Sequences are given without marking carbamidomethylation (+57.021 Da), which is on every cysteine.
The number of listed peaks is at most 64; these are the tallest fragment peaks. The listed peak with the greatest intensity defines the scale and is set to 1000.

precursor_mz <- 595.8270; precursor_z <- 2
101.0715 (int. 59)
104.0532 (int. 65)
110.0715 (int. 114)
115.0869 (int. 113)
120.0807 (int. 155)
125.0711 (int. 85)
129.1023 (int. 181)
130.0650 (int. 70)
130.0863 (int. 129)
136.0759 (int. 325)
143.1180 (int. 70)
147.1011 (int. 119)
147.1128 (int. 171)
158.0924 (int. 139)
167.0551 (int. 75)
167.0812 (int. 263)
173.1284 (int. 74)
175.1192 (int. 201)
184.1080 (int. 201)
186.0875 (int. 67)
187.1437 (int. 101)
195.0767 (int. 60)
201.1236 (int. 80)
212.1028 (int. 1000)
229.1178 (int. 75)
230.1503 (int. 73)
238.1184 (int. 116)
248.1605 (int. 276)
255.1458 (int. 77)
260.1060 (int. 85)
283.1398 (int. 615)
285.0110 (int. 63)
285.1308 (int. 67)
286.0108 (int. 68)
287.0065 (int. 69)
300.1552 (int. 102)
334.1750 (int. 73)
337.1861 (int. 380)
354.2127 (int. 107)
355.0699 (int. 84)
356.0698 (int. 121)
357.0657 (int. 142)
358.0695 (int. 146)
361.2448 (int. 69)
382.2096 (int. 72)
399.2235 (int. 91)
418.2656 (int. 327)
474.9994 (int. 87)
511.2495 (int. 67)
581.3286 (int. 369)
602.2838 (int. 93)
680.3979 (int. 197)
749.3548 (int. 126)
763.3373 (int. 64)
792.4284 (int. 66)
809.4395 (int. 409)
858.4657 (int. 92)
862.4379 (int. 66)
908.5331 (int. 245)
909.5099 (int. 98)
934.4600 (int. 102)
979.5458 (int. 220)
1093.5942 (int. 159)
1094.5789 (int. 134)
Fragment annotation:
m/z 147.11: y1
m/z 248.16: y2
m/z 361.24: y3
m/z 418.27: y4
m/z 581.33: y5
m/z 680.40: y6
m/z 809.44: y7
m/z 979.55: y9
m/z 1093.59: y10
m/z 212.10: b2
m/z 283.14: b3
m/z 382.21: b4
m/z 511.25: b5
m/z 129.10: y1-H2O
m/z 130.09: y1-NH3
m/z 230.15: y2-H2O
m/z 195.08: b2-NH3
m/z 184.11: a2
m/z 255.15: a3
m/z 354.21: a4
m/z 158.09: internal NA-CO
m/z 186.09: internal NA
m/z 201.12: internal VE-CO
m/z 229.12: internal VE
m/z 300.16: internal AVE
m/z 334.18: internal YGL
m/z 399.22: internal AVEV
m/z 136.08: immonium Y
Plausible peptides:
1) PNAVEVYGLTK (prob. 99%)
PTMs: none | Explained intensity: 58% | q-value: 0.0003 | Protein match: ABC transporter domain-containing protein (CHLRE_14g613950v5, A0A2K3CXF3) | Species: Chlamydomonas reinhardtii | Neutral mass: 1189.639 Da

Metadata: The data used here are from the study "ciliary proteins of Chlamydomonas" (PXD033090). The analysed material came from Chlamydomonas reinhardtii. Sample conditions: strain: 21gr (CC-1690, mt+); genotype: wild type; material: cilia. Digested with trypsin. Mass spectrometer Q Exactive HF, fragmentation HCD.